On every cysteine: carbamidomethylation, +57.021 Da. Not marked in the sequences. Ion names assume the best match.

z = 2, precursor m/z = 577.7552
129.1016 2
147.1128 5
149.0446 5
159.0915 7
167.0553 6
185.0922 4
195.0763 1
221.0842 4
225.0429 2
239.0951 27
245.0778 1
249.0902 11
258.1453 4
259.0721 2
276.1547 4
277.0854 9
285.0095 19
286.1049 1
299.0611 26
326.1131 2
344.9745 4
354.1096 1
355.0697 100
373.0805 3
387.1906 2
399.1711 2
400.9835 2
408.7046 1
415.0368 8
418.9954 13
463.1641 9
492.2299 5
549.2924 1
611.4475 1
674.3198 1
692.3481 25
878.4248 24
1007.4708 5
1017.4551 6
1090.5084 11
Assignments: 692.3481 y6, 878.4248 y7, 249.0902 a2, 277.0854 b2, 463.1641 b3, 159.0915 imm(W), 1007.4708 y8, 492.2299 y4, 147.1128 y1, 276.1547 y2, 258.1453 y2-H2O, 129.1016 y1-H2O, 259.0721 b2-H2O, 387.1906 y3-H2O
ID: M[Oxidation]EWLSSEEK
Certainty: 99%
Also possible: n/a
Mods: oxidation on M1
Molecular formula: C49H75N11O19S
Calculated mass: 1153.4961 Da
Share of listed intensity explained: 31%
Bonds covered: 6 of 8
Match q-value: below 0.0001
Measured neutral mass: 1153.496 Da
Order not fixed by the main ion series: L4-S5, S6-E7

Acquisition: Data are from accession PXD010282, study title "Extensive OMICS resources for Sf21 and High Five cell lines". Species in the dataset: Spodoptera frugiperda and Trichoplusia ni. The digest was prepared with trypsin. Note that fragments of known charge are reported as if singly charged.